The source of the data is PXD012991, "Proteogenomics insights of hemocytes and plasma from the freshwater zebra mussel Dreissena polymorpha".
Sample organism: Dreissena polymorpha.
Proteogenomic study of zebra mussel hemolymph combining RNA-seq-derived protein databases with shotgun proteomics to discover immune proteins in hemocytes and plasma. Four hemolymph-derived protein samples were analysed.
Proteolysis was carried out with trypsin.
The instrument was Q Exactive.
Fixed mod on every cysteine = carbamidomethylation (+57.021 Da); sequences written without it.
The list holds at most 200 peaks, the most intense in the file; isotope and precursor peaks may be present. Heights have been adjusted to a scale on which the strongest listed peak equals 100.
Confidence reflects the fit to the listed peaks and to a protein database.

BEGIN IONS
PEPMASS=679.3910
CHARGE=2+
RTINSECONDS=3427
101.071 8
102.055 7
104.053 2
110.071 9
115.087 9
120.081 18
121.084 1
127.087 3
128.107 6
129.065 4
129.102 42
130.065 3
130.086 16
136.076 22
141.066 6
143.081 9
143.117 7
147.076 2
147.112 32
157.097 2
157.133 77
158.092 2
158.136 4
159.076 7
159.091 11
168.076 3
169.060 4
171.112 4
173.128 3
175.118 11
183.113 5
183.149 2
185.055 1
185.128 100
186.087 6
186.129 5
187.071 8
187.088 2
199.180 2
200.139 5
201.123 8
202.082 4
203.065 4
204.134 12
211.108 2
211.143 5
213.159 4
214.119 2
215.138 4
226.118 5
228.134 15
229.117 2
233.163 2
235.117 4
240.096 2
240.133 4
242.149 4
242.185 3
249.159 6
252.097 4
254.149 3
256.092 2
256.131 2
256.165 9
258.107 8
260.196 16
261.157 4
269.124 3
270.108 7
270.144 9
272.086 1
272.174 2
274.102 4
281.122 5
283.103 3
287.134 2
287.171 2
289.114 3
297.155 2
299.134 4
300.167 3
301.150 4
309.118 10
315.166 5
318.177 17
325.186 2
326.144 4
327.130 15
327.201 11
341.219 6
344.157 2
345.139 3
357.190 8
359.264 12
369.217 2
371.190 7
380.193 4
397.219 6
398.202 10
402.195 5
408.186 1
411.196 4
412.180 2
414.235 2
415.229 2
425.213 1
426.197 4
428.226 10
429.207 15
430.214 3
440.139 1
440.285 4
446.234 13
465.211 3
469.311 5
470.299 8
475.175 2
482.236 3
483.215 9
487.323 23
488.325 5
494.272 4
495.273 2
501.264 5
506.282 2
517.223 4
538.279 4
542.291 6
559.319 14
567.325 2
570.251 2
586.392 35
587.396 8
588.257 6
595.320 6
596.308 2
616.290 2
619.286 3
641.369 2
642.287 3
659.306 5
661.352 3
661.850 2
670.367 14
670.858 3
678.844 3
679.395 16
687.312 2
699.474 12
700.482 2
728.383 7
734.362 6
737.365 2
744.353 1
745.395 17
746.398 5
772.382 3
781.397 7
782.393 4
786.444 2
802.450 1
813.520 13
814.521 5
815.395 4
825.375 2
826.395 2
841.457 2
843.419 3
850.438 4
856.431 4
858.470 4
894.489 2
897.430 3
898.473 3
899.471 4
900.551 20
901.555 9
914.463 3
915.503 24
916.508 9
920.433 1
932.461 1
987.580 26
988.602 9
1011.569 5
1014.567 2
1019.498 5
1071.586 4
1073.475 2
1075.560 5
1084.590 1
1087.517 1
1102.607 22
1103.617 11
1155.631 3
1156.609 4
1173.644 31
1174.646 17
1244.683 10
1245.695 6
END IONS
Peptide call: LAADSSNIVQVIK, probability 99%
Monoisotopic mass: 1356.7613 Da; Mass error: +4.5 ppm; Bond coverage: 12 of 12; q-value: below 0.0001; Protein: Integrin beta (DPMN_036861, A0A9D4MDC5); Protein's organism: Dreissena polymorpha; Observed mass: 1356.767 Da; Order not fixed by the main ion series: none
Fragment assignments:
b2 185.128
a2 157.133
y1-H2O 129.102
y5 586.392
y1 147.112
y11 1173.644
y9 987.580
y4 487.323
y10 1102.607
y8 900.551
y11 isotope 1174.646
y2 260.196
y1-NH3 130.086
internal NI 228.134
y7 813.520
y3 359.264
y6 699.474
y10 isotope 1103.617
internal NIV 327.201
y12 1244.683
b3 256.165
y8 isotope 901.555
internal AA 143.081
internal AA-CO 115.087
Q immonium 101.071
y4-NH3 470.299
internal AD 187.071
internal AAD 258.107
y5 isotope 587.396
internal AD-CO 159.076
b4 371.190
y12 isotope 1245.695
internal IVQ 341.219
y7 isotope 814.521
internal SSNI 402.195
internal SNI 315.166
b2 isotope 186.129
y4 isotope 488.325
internal NI-CO 200.139
y4-H2O 469.311
a2 isotope 158.136
internal DS 203.065
internal ADS 274.102
y11-NH3 1156.609
internal IV 213.159
internal SN 202.082
internal IVQV 440.285
y11-H2O 1155.631
b8 772.382
internal AADS 345.139
y2-H2O 242.185
internal SSN 289.114
y6 isotope 700.482
internal ADS-H2O 256.092
internal SNIV 414.235
internal SNI-H2O 297.155
internal DS-H2O 185.055
y10-H2O 1084.590
Likely interfering peptide: QGTGVGLWIQNGK, charge 2, m/z 679.37; its peaks: b2 186.087, y2 204.134, b3 287.134, y3 318.177, b4 344.157, y4 446.234, y5 559.319, y6 745.395, y8 915.503, y9 1014.567, y10 1071.586